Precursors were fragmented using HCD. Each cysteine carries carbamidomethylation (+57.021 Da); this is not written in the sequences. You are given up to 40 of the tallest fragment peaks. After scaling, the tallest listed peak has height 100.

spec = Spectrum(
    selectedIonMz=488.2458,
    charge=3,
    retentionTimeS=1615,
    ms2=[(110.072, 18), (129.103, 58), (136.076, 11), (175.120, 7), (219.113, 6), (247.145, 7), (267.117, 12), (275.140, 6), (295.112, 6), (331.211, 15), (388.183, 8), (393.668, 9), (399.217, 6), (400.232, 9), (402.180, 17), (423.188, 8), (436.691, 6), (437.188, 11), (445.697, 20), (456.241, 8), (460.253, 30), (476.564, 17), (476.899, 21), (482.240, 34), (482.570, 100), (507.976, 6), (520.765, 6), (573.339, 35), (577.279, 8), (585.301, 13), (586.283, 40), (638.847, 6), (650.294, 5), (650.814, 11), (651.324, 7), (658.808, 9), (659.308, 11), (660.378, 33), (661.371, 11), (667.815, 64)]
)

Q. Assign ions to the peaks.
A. 110.072 = H immonium; 136.076 = Y immonium; 175.120 = y1; 267.117 = YM-CO internal; 275.140 = b2-NH3; 295.112 = YM internal; 331.211 = y3; 393.668 = b6-NH3(2+); 399.217 = y7(2+); 402.180 = b6(2+); 436.691 = b7-H2O(2+); 437.188 = b7-NH3(2+); 445.697 = b7(2+); 456.241 = y8(2+); 460.253 = y4; 482.240 = parent-H2O(3+); 482.570 = parent-NH3(3+); 520.765 = y9(2+); 573.339 = y5; 577.279 = y10-H2O(2+); 586.283 = y10(2+); 658.808 = y11-H2O(2+); 659.308 = y11-NH3(2+); 660.378 = y6; 667.815 = y11(2+)

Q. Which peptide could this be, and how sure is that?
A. KYMENHSIEGVR
Est. probability: 99%

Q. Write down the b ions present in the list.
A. b6 and b7.

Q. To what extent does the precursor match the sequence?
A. With a calculated m/z of 488.2418, the error comes to +8.3 ppm.

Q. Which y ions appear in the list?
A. y1, y3, y4, y5, y6, y7, y8, y9, y10 and y11.